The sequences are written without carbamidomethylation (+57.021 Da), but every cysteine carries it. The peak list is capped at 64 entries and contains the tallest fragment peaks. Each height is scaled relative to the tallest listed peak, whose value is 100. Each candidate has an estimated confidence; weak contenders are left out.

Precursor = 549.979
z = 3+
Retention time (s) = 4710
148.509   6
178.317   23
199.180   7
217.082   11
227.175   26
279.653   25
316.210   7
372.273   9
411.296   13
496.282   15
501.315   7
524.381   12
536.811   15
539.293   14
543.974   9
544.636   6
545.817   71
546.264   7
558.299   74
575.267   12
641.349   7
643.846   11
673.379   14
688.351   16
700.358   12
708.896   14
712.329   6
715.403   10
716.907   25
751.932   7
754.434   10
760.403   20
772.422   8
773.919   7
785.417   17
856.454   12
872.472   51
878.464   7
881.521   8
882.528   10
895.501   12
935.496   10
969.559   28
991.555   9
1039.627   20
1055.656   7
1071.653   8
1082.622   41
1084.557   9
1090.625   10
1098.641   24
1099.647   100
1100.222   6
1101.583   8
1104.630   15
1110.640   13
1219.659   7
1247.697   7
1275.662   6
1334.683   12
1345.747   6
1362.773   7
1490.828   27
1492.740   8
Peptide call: EAAIHSIVGLVPTGQR, probability 99%
Modified residues: none | Calculated monoisotopic mass: 1646.9104 Da | Share of listed intensity explained: 36% | Bond coverage: 9 of 15 | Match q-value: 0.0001 | Stretches of unproven order: A2-I4, I7-G9, P12-G14
Fragment matches:
mz,ion
279.653,y5++
496.282,b10++
536.811,b11-H2O++
539.293,c5
543.974,p-H2O+++
545.817,b11++
558.299,y5
641.349,z6
673.379,b14++
751.932,z15++
754.434,z7
895.501,c9
991.555,b10
1039.627,y10
1090.625,b11
1110.640,z11
1247.697,z12
1345.747,b14
1362.773,c14
1490.828,c15

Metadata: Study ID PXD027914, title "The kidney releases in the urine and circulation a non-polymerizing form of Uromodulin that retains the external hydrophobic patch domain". Experimental condition: organism: Homo sapiens; method: Orbitrap Fusion Lumos, trypsin digest, EThcD. Enzyme: trypsin. For these spectra the fragmentation method was EThcD.